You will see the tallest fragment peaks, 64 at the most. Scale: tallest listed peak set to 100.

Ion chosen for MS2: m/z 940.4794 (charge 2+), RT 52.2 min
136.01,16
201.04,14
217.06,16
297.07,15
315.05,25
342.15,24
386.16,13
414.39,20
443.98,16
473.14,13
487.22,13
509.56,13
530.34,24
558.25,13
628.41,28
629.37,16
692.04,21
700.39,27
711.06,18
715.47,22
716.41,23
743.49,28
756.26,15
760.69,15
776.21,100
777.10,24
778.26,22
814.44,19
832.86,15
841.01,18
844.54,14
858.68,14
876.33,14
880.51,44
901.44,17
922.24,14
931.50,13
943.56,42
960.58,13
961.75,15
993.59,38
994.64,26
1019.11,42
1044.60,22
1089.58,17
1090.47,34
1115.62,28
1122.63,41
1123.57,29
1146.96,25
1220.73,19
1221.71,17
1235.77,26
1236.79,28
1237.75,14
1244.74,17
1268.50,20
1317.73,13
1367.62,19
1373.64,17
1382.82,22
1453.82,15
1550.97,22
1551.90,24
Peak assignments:
  487.22 y4
  715.47 y6 +PM
  844.54 y7 +E
  901.44 y8 +G
  1089.58 y10 +GM
  1220.73 y11 +M
  1367.62 y12 +F
  201.04 b2 +VT
  315.05 b3 +N
  414.39 b4 +V
  297.07 b3-H2O
  386.16 a4
  931.50 precursor-H2O^2
  1221.71 y11+i
Top candidate: VTNVVFMGMGEPMLNLK - fairly confident
Modified residues: none | Molecular formula: C83H138N20O23S3 | Share of listed intensity explained: 17% | Bond coverage: 10 of 16 | From protein: Radical SAM superfamily protein (At2g39670, F4IVY6) | Position in protein: 218-234 | Observed mass: 1878.944 Da | Order taken from the database: V1-T2, G8-M9, P12-M13, L14-K17

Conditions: Species of origin: Arabidopsis thaliana. Recorded for this sample: treatment: CLE45 peptide; material: roots; dose: 20 nM; time: 3 h treatment; extract: anti-GFP immunoprecipitate, gel lane 15-250 kDa. Proteolysis: trypsin. Spectra from Orbitrap Fusion. Fragment tolerance: 0.5 m/z.